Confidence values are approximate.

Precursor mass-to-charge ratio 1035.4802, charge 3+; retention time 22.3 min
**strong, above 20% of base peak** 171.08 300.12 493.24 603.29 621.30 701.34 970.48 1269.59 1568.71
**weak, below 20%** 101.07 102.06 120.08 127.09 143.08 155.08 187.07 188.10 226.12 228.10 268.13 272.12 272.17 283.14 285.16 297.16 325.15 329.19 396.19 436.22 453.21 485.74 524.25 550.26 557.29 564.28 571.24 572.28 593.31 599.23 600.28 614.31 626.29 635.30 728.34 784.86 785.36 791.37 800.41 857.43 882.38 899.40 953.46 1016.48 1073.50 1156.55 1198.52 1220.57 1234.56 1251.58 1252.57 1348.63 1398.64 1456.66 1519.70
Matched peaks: none made
Best candidate: unknown
Observed mass: 3103.419 Da

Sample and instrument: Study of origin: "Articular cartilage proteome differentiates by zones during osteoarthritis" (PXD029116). Derived from Homo sapiens. Sample conditions: material: articular cartilage; extract: deep zone. Peptides were produced with trypsin as the protease. Note that the instrument was Q Exactive.